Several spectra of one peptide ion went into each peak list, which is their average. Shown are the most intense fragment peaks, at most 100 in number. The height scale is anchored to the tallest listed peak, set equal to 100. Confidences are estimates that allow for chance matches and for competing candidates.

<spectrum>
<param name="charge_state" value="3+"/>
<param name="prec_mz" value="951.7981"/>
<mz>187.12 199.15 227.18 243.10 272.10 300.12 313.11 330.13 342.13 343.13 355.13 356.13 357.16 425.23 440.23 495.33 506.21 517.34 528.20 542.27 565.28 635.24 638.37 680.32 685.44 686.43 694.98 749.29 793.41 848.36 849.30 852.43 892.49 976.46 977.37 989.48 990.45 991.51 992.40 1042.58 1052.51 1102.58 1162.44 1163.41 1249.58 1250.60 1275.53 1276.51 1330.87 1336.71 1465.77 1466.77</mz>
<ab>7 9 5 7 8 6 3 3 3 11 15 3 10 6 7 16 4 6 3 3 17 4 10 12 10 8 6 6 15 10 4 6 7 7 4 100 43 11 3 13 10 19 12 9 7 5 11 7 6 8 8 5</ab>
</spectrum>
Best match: LNMM[+15.9949]ENVQGELIESFLPVLDNFER 0.50; or LNM[+15.9949]MENVQGELIESFLPVLDNFER 0.45
These differ only in where the modification sits.
Ion assignments, taking the likeliest candidate:
342.13  b3-NH3
495.33  y8^2
506.21  b4
565.28  y4
635.24  b5
638.37  b11^2
680.32  y5
694.98  b12^2
749.29  b6
793.41  y6
848.36  b7
849.30  b7 13C
892.49  y7
976.46  b8
977.37  b8 13C
989.48  y8
990.45  y8 13C
1102.58  y9
1162.44  b10
1163.41  b10 13C
1249.58  y10
1250.60  y10 13C
1275.53  b11
1276.51  b11 13C
1336.71  y11
1465.77  y12
1466.77  y12 13C

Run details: Biological source: Zea mays. Fragmented by HCD. The fragment scans are low resolution (about ±0.5 m/z).